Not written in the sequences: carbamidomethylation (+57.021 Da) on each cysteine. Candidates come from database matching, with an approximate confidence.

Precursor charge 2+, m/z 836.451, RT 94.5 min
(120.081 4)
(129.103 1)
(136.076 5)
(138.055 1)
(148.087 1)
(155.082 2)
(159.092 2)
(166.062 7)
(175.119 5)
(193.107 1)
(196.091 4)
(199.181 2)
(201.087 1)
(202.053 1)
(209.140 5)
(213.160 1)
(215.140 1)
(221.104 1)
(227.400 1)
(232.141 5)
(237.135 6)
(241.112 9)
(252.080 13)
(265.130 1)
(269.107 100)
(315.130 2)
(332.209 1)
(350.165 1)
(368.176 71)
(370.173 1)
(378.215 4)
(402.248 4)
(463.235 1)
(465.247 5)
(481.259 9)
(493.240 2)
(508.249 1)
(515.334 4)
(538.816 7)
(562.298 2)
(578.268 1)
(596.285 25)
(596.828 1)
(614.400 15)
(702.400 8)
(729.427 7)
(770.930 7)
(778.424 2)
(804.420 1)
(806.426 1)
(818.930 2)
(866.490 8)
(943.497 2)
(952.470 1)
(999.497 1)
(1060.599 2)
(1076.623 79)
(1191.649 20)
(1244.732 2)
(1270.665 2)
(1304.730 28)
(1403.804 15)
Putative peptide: MHVLDPLHDVLGIGR
Confidence: confident
Mods: none | Molecular formula: C74H122N22O20S | Monoisotopic mass: 1670.8926 Da | Explained intensity: 86% | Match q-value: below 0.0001 | Precursor neutral mass: 1670.887 Da | Order not fixed by the main ion series: P6-L7, G12-I13
Peaks accounted for:
b2+: 269.107
y10+: 1076.623
b3+: 368.176
y12+: 1304.730
b5+: 596.285
y11+: 1191.649
y13+: 1403.804
y6+: 614.400
b4+: 481.259
a2+: 241.112
y8+: 866.490
y13++: 702.400
y7+: 729.427
y14++: 770.930
y10++: 538.816
internal HV: 237.135
internal HVLD: 465.247
internal HV-CO: 209.140
y1+: 175.119
y2+: 232.141
y5+: 515.334
y4+: 402.248
b11+: 1270.665
internal PLHDV: 562.298
b3-H2O+: 350.165
internal VL: 213.160
b8-H2O++: 463.235
b7+: 806.426

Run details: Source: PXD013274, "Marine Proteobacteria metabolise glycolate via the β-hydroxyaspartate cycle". Species sampled: Paracoccus denitrificans PD1222. Digestion protease: trypsin. The peptides were measured on Q Exactive.